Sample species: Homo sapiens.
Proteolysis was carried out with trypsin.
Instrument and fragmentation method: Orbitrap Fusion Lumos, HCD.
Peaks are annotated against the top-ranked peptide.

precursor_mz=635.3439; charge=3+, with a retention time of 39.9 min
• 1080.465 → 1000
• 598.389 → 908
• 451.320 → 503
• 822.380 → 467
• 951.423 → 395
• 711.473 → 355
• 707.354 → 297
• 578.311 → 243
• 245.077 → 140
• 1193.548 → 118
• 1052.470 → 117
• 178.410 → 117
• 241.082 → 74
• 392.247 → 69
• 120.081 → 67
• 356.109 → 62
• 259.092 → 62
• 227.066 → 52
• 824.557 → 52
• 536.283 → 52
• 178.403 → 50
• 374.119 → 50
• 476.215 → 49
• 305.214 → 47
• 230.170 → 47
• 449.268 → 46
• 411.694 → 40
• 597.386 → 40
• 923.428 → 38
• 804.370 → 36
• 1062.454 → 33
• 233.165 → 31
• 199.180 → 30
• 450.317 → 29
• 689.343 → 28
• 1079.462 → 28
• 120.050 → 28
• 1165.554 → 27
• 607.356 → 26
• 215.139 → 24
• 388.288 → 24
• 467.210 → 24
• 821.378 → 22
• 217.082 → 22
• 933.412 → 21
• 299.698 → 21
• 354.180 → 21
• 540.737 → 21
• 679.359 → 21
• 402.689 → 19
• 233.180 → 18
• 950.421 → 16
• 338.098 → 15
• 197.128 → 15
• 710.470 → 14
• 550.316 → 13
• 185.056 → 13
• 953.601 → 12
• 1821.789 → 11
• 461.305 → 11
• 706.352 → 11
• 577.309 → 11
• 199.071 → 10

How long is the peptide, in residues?
Its length is 11 residues.

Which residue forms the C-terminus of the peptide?
That is lysine (K).

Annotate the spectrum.
451.320 [y1] | 598.389 [y2] | 299.698 [y2(2+)] | 711.473 [y3] | 824.557 [y4] | 953.601 [y5] | 392.247 [b1] | 449.268 [b2] | 578.311 [b3] | 707.354 [b4] | 822.380 [b5] | 951.423 [b6] | 1080.465 [b7] | 1193.548 [b8] | 689.343 [b4-18] | 804.370 [b5-18] | 933.412 [b6-18] | 1062.454 [b7-18] | 550.316 [a3] | 679.359 [a4] | 923.428 [a6] | 1052.470 [a7] | 1165.554 [a8] | 217.082 [internal-ED-28] | 227.066 [internal-ED-18] | 241.082 [internal-EE-18] | 245.077 [internal-ED] | 259.092 [internal-EE] | 356.109 [internal-EED-18] | 374.119 [internal-EED] | 120.081 [immonium F] | 305.214 [whole tag]

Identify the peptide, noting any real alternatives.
{"[TMTpro]-SGEEDEEILFK[TMTpro]": 0.99}

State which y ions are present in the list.
y1, y2, y3, y4 and y5.

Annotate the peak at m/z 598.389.
m/z 598.389 is labelled y2, which refers to the last 2 residues (FK), charge 1+.

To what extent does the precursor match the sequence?
With a calculated m/z of 635.3430, the error comes to +1.4 ppm.